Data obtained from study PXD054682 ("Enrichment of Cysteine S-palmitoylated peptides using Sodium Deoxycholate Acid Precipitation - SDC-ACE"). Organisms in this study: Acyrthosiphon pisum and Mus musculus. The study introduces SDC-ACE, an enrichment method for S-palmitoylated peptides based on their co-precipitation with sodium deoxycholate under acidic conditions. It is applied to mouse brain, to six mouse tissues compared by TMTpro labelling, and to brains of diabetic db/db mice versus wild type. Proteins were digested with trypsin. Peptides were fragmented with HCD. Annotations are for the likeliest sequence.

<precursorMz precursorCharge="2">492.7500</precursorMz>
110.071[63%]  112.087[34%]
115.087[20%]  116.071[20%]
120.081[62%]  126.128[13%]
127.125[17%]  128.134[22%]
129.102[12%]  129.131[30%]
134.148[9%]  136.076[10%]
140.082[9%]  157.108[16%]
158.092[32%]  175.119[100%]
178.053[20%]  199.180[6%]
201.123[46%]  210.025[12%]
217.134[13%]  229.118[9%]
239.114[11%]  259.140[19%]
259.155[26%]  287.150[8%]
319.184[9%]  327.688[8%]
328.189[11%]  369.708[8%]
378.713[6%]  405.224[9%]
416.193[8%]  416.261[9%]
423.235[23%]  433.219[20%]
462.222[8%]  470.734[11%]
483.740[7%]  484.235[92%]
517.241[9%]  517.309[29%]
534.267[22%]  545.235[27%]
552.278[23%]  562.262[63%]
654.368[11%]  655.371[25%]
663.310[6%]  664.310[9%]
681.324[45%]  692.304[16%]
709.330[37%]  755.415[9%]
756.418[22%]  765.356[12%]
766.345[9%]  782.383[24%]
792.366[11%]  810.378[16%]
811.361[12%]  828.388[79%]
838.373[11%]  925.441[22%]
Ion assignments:
y1 175.119
y3 423.235
y4 552.278
y5 681.324
y6 828.388
b3 433.219
b4 562.262
b5 709.330
b6 810.378
y1-H2O 157.108
y1-NH3 158.092
y2-NH3 259.140
y4-H2O 534.267
y5-H2O 663.310
y6-NH3 811.361
b2-NH3 287.150
b3-NH3 416.193
b4-NH3 545.235
b5-NH3 692.304
b6-H2O 792.366
a3 405.224
a6 782.383
parent-H2O 2+ 483.740
parent-NH3 2+ 484.235
imm. R-NH3 112.087
imm. F 120.081
Best match: RFEEFTR
Reliability: secure
Elemental formula: C44H65N13O13
Theoretical neutral mass: 983.4825 Da
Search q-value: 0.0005
Protein's organism: Mus musculus